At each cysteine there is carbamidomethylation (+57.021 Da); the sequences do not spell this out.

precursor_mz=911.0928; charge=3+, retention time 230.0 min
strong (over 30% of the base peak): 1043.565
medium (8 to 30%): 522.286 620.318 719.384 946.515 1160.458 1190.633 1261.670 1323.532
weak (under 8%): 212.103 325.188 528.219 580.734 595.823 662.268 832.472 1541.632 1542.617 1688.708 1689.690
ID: FQHDPAYDGEYFAFPNLVCLATR [90%]
Molecular formula: C126H175N31O36S | Mass error: +1.1 ppm | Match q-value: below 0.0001 | Protein match: Signal transduction protein (PP_5311, Q88C72) | Location: 390-412 | Observed mass: 2730.257 Da
Peak labels: 212.103 is int(PN); 325.188 is int(PNL); 522.286 is y9^2+; 528.219 is b4; 580.734 is b10^2+; 595.823 is y10^2+; 620.318 is y5; 662.268 is b11^2+; 719.384 is y6; 832.472 is y7; 946.515 is y8; 1043.565 is y9; 1160.458 is b10; 1190.633 is y10; 1261.670 is y11; 1323.532 is b11; 1541.632 is b13; 1688.708 is b14

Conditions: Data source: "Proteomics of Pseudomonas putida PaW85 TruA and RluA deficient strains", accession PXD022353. Sample from Pseudomonas putida KT2440. Sample details: strain: PaW85 (KT2440 isogenic); material: whole cells; genotype: wild type; medium: M9 glucose + casamino acids; time: mid-log phase. Proteolysis was carried out with trypsin. Spectra were acquired on LTQ Orbitrap XL.